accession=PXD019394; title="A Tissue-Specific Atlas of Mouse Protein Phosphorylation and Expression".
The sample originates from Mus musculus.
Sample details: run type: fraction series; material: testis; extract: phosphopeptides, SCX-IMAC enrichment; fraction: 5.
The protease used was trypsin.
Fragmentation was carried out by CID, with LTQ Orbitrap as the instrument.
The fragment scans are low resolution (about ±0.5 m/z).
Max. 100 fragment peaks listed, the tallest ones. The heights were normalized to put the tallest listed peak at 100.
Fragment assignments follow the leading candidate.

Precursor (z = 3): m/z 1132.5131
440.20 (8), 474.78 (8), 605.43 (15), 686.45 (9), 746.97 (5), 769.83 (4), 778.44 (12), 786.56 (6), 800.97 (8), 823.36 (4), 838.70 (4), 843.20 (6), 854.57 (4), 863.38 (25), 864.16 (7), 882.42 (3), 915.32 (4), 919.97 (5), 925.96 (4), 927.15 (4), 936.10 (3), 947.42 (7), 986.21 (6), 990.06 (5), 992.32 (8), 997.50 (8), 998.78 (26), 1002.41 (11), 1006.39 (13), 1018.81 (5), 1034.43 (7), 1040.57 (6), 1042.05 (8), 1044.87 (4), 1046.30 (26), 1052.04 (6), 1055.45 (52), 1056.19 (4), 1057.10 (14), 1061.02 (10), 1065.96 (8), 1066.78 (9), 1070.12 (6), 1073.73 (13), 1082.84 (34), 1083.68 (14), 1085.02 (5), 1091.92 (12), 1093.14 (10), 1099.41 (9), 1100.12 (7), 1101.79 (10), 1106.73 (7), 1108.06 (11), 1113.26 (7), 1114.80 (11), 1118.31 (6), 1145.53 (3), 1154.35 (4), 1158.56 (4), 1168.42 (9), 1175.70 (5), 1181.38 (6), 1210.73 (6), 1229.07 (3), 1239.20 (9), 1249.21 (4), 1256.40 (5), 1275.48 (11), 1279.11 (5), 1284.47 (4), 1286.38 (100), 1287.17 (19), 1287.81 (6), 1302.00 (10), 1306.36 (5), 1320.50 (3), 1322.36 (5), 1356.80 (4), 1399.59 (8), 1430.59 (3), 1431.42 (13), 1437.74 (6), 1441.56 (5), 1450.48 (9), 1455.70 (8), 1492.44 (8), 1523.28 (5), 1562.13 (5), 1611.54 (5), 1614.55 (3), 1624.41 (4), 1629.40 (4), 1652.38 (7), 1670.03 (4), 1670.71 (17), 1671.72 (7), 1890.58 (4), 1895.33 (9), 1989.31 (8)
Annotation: 1286.38: y(11), 1399.59: y(12) +I, 863.38: y(16)^2, 915.32: b(8), 1158.56: b(10) +KD, 1450.48: b(12) +YE, 1670.71: b(14) +GY, 919.97: b(16)^2 +PA, 998.78: b(18)^2 +SA, 1055.45: b(19)^2 +I, 1431.42: y(26)-18^2, 1006.39: b(19)-98^2, 1275.48: b(23)^2 or y(23)-18^2, 1671.72: b(14) isotope
Peptide call: GYES[Phospho]PTLSKDYEGYPASAIPDVQEEDTVVR, probability 0.80; else GYESPT[Phospho]LSKDYEGYPASAIPDVQEEDTVVR, probability 0.15
Too few site-determining ions to place the modification firmly.
Precursor neutral mass: 3394.517 Da